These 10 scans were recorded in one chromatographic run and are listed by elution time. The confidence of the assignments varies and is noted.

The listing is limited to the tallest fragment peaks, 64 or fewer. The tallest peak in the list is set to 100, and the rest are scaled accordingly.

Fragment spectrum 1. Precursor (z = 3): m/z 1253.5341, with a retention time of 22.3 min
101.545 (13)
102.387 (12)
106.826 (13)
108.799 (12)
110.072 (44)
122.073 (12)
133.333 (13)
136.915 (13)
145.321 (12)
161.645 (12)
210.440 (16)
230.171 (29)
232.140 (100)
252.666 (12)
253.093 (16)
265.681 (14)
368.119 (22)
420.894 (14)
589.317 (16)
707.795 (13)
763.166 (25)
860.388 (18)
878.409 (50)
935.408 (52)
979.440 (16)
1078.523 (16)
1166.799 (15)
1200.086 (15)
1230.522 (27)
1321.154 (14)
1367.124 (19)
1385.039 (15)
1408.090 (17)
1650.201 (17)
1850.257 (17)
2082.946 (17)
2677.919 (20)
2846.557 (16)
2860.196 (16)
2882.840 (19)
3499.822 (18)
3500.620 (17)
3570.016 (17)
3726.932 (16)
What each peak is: 232.140 [y2], 935.408 [y8], 589.317 [b4], 878.409 [b7], 979.440 [b8], 1078.523 [b9], 1230.522 [y11-CH4SO], 860.388 [b7-H2O], 368.119 [internal-DHD], 110.072 [Imm-H], 230.171 [tag ion]
Sequence: (+229.16)-SANSSSDTVSVDHDSSGNQGATEPM(+15.99)DTETQEDGR as its M+2 isotope
Est. probability: 0.30
Lower-ranked matches: (+229.16)-SANSSSDTVSVDHDSSGN(+0.98)QGATEPM(+15.99)DTETQEDGR as its M+1 isotope - 0.20

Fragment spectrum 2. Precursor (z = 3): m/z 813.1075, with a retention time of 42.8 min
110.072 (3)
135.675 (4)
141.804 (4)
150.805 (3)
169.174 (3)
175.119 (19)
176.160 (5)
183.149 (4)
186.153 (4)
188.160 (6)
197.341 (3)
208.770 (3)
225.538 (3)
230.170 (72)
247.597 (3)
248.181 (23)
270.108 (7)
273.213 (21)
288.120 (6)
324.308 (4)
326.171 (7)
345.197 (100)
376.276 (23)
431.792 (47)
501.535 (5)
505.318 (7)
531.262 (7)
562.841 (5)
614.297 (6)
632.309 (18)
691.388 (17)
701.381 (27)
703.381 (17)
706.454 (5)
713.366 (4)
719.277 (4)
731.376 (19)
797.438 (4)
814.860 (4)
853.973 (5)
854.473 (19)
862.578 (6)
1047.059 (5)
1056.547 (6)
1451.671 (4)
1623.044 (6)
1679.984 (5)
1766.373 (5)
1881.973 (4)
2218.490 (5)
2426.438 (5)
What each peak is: 376.276 [y1], 505.318 [y2], 862.578 [y3], 431.792 [y3^2+], 562.841 [y5^2+], 691.388 [y7^2+], 853.973 [y10^2+], 1047.059 [y14^2+], 345.197 [b1], 531.262 [b3], 632.309 [b4], 731.376 [b5], 1056.547 [b8], 614.297 [b4-H2O], 713.366 [b5-H2O], 703.381 [a5], 270.108 [internal-GET-H2O], 288.120 [internal-GET], 326.171 [internal-PID], 230.170 [tag ion]
Sequence: (+229.16)-N(+0.98)GETVPIDEQFDK(+229.16)EK(+229.16)
Est. probability: 0.99
Lower-ranked matches: n/a
Calculated monoisotopic mass: 2436.2993 Da
Matched intensity: 64%

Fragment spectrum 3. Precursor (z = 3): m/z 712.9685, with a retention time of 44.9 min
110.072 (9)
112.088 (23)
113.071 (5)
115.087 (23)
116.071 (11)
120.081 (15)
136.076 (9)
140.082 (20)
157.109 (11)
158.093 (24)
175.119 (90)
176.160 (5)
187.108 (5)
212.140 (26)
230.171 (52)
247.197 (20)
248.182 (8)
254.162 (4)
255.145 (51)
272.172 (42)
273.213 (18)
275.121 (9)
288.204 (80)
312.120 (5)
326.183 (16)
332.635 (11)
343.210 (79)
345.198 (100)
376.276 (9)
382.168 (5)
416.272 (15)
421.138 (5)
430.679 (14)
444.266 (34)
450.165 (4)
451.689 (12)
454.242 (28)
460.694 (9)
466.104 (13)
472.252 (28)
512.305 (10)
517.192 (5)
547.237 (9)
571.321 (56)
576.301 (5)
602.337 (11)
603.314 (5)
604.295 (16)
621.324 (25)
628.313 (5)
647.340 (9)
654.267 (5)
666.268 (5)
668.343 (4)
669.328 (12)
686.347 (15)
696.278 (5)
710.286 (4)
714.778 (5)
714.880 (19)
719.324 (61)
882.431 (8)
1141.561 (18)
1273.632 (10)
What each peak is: 175.119 [y1], 272.172 [y2], 343.210 [y3], 472.252 [y4], 571.321 [y5], 666.268 [y11^2+], 345.198 [b1], 444.266 [b2], 604.295 [b3], 719.324 [b4], 157.109 [y1-H2O], 158.093 [y1-NH3], 254.162 [y2-H2O], 255.145 [y2-NH3], 326.183 [y3-NH3], 454.242 [y4-H2O], 460.694 [y8-NH3^2+], 416.272 [a2], 576.301 [a3], 112.088 [Imm-R-NH3], 120.081 [Imm-F], 230.171 [tag ion]
Sequence: (+229.16)-DVC(+57.02)DSC(+57.02)SFNVDVEAPR + a calcium ion in place of two protons (+37.947 Da) (site open)
Est. probability: 0.90
Lower-ranked matches: n/a

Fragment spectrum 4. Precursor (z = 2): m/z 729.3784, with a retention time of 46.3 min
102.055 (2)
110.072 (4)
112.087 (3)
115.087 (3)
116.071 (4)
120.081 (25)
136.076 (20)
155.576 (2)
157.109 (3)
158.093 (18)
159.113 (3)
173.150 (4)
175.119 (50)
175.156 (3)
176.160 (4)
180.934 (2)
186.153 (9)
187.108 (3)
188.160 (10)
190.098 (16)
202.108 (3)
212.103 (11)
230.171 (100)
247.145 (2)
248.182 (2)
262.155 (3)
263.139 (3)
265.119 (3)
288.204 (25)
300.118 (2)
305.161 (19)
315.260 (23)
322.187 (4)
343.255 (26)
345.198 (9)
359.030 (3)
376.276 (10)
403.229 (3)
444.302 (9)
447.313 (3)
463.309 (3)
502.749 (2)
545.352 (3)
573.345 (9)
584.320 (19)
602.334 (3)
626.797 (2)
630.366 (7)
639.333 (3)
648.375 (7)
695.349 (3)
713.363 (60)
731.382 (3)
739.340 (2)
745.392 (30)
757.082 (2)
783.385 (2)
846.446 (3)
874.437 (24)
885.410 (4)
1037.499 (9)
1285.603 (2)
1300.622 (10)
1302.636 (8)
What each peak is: 175.119 [y1], 322.187 [y2], 584.320 [y4], 713.363 [y5], 885.410 [y7], 343.255 [b1], 444.302 [b2], 573.345 [b3], 630.366 [b4], 745.392 [b5], 874.437 [b6], 1037.499 [b7], 157.109 [y1-H2O], 158.093 [y1-NH3], 305.161 [y2-NH3], 695.349 [y5-H2O], 315.260 [a1], 545.352 [a3], 846.446 [a6], 247.145 [internal-VF], 263.139 [internal-YV], 102.055 [Imm-E], 112.087 [Imm-R-NH3], 120.081 [Imm-F], 136.076 [Imm-Y], 230.171 [tag ion]
Sequence: (+229.16)-LTEGN(+0.98)EYVFR
Est. probability: 0.99
Lower-ranked matches: n/a
Calculated monoisotopic mass: 1456.7401 Da
Matched intensity: 71%

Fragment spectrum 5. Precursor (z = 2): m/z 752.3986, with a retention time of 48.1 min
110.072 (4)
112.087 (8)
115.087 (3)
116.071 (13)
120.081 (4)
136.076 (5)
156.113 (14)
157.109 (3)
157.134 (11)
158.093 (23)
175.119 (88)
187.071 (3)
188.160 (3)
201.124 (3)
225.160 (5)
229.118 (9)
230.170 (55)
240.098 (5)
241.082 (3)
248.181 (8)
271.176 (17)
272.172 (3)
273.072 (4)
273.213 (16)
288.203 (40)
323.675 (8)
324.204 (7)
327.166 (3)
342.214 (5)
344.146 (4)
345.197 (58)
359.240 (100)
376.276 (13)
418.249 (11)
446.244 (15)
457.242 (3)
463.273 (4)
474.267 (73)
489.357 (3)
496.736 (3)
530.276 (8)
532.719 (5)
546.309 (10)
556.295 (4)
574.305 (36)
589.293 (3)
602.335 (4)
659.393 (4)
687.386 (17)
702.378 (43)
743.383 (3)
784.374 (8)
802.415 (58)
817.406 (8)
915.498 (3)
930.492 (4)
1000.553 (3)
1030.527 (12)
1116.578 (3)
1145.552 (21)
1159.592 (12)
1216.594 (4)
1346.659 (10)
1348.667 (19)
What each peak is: none
Sequence: not identified

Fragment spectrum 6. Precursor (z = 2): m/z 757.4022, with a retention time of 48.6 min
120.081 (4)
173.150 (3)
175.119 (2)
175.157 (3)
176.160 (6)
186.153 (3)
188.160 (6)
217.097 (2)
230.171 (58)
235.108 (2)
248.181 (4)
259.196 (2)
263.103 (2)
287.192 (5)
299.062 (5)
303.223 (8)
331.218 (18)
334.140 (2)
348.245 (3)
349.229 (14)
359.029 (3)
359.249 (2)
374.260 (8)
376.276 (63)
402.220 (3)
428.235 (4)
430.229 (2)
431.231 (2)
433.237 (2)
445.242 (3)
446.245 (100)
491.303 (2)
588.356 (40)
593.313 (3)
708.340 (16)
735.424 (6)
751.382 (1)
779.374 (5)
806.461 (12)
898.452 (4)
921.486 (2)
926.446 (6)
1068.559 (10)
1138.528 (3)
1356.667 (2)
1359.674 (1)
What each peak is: 376.276 [y1], 491.303 [y2], 588.356 [y3], 735.424 [y4], 806.461 [y5], 921.486 [y6], 1068.559 [y7], 331.218 [b1], 446.245 [b2], 593.313 [b3], 708.340 [b4], 779.374 [b5], 926.446 [b6], 1138.528 [b8], 359.249 [y1-NH3], 428.235 [b2-H2O], 303.223 [a1], 751.382 [a5], 898.452 [a6], 235.108 [internal-N(+0.98)F-CO], 263.103 [internal-N(+0.98)F], 334.140 [internal-FDA], 120.081 [Imm-F], 230.171 [tag ion]
Sequence: (+229.16)-TN(+0.98)FDAFPDK(+229.16)
Est. probability: 0.99
Lower-ranked matches: n/a
Calculated monoisotopic mass: 1512.7866 Da
Matched intensity: 81%

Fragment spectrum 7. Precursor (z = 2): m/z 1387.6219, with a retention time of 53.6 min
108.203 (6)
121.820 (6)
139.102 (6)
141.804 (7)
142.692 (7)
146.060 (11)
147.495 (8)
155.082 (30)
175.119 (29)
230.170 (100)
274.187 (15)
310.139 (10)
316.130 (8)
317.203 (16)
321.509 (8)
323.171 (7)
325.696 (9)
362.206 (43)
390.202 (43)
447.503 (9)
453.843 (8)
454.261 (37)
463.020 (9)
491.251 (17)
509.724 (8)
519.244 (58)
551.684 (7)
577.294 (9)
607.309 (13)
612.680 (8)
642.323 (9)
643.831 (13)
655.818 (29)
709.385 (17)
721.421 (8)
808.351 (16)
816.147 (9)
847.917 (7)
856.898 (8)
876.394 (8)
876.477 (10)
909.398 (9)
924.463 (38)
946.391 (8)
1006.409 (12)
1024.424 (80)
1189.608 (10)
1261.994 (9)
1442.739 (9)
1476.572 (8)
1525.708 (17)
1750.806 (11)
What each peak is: 175.119 [y1], 274.187 [y2], 924.463 [y7], 1750.806 [y15], 390.202 [b1], 519.244 [b2], 808.351 [b4], 909.398 [b5], 1024.424 [b6], 1006.409 [b6-H2O], 362.206 [a1], 491.251 [a2], 155.082 [internal-PG], 323.171 [internal-PGPA], 230.170 [tag ion]
Sequence: (+229.16)-C(+57.02)EAW(+31.99)TDPEPGPAYDLTFC(+57.02)EVR
Est. probability: 0.40
Lower-ranked matches: n/a

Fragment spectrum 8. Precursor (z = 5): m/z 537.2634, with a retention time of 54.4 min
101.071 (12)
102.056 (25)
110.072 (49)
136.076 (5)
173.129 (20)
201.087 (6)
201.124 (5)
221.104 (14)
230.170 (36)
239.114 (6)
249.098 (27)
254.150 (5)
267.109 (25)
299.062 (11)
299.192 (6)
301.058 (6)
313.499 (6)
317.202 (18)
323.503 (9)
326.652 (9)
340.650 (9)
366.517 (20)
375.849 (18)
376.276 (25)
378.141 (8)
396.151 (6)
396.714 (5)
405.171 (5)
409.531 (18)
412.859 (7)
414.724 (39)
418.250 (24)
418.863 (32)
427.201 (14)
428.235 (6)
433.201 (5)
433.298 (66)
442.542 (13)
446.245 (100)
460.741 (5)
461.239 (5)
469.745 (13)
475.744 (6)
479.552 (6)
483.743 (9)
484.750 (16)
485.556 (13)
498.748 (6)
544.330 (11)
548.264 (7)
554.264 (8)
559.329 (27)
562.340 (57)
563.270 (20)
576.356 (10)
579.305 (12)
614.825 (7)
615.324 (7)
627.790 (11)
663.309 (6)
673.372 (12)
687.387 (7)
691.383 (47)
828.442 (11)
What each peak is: 376.276 [y1], 433.298 [y2], 562.340 [y3], 691.383 [y4], 828.442 [y5], 414.724 [y5^2+], 579.305 [y8^2+], 614.825 [y9^2+], 317.202 [b1], 446.245 [b2], 559.329 [b3], 687.387 [b4], 544.330 [y3-H2O], 673.372 [y4-H2O], 428.235 [b2-H2O], 418.250 [a2], 173.129 [internal-SL-CO], 201.087 [internal-EA], 201.124 [internal-SL], 239.114 [internal-EH-CO], 249.098 [internal-EH-H2O], 267.109 [internal-EH], 378.141 [internal-EHE-H2O], 396.151 [internal-EHE], 101.071 [Imm-Q], 102.056 [Imm-E], 110.072 [Imm-H], 230.170 [tag ion], 615.324 [y9^2+ isotope]
Sequence: (+229.16)-SELQASLEEAEASLEHEEGK(+229.16) + a calcium ion in place of two protons (+37.947 Da) (site open)
Est. probability: 0.90
Lower-ranked matches: n/a

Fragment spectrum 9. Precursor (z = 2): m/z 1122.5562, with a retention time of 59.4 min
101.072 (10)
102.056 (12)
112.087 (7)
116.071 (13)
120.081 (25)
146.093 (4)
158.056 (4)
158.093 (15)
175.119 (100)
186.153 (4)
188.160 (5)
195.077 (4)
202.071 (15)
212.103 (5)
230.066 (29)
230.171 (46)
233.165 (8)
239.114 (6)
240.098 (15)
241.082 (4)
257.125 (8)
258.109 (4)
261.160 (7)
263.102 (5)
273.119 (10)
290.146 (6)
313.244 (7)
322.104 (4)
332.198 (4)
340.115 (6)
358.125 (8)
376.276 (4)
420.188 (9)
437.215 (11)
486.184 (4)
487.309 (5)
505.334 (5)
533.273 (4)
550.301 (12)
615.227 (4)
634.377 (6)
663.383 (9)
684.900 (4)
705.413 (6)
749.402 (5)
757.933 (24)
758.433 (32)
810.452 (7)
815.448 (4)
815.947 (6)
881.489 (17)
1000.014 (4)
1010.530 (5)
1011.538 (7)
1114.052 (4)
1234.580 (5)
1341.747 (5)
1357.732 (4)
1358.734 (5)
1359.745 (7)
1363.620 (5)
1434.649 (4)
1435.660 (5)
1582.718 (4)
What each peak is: 175.119 [y1], 290.146 [y2], 437.215 [y3], 550.301 [y4], 663.383 [y5], 810.452 [y6], 881.489 [y7], 1010.530 [y8], 1234.580 [b7], 1363.620 [b8], 1434.649 [b9], 158.093 [y1-NH3], 273.119 [y2-NH3], 420.188 [y3-NH3], 533.273 [y4-NH3], 1114.052 [p-NH3^2+], 332.198 [internal-AFL], 101.072 [Imm-Q], 102.056 [Imm-E], 112.087 [Imm-R-NH3], 120.081 [Imm-F], 230.171 [tag ion], 1435.660 [b9 isotope]
Sequence: (+229.16)-EQQEDFK(+100.02)EAFLLFDR
Est. probability: 0.90
Lower-ranked matches: n/a
Calculated monoisotopic mass: 2243.0949 Da
Matched intensity: 52%

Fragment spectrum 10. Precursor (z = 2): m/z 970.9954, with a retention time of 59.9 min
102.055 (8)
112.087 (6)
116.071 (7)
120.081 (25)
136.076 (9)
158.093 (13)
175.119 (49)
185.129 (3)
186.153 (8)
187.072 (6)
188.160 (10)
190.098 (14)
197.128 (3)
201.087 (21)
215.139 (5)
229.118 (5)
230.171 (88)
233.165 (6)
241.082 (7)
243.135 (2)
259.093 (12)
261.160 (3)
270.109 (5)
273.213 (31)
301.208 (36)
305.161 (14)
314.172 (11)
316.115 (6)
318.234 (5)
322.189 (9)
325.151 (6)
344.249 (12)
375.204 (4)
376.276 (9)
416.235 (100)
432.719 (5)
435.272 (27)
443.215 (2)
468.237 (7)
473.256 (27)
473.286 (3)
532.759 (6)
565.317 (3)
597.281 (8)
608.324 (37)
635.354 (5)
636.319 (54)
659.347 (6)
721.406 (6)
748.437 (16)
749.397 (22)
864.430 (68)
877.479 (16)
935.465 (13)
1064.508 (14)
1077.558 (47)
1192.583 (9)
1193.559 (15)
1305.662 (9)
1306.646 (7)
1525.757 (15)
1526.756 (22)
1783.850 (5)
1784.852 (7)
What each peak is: 175.119 [y1], 322.189 [y2], 435.272 [y3], 635.354 [y5], 748.437 [y6], 877.479 [y7], 1077.558 [y9], 1192.583 [y10], 1305.662 [y11], 1525.757 [y13], 301.208 [b1], 416.235 [b2], 473.256 [b3], 636.319 [b4], 749.397 [b5], 864.430 [b6], 935.465 [b7], 1064.508 [b8], 1193.559 [b9], 1306.646 [b10], 158.093 [y1-NH3], 305.161 [y2-NH3], 273.213 [a1], 608.324 [a4], 721.406 [a5], 185.129 [internal-LA], 187.072 [internal-DA], 201.087 [internal-AE], 215.139 [internal-EL-CO], 229.118 [internal-ID], 233.165 [internal-IF-CO], 241.082 [internal-EE-H2O], 243.135 [internal-EL], 259.093 [internal-EE], 261.160 [internal-IF], 314.172 [internal-ELA], 316.115 [internal-DAE], 443.215 [internal-AEEL], 102.055 [Imm-E], 112.087 [Imm-R-NH3], 120.081 [Imm-F], 136.076 [Imm-Y], 230.171 [tag ion], 1526.756 [y13 isotope]
Sequence: (+229.16)-ADGYIDAEELAEIFR
Est. probability: 0.99
Lower-ranked matches: n/a
Calculated monoisotopic mass: 1939.9730 Da
Matched intensity: 87%
Specificity: one end was not made by the enzyme

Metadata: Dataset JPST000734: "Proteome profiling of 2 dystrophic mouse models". The analysed material came from Mus musculus. Muscle cryosections lysed in SDS, filter-aided digestion with trypsin, TMT10plex labelling, IPG-IEF pH 3.7-4.9 peptide fractionation; nanoLC C18 with DMSO/formic acid gradient, Q Exactive data-dependent top-5 HCD. Recorded for this sample: strain: C57BL/6 background; material: tibialis anterior muscle; health: mixed: healthy and Duchenne muscular dystrophy models; time: 80 weeks of age; multiplexed genotypes: wild type, mdx, mdx52 (3 mice each); fraction: IEF fraction 03. Digestion: trypsin. Acquisition details: instrument Q Exactive, fragmentation HCD.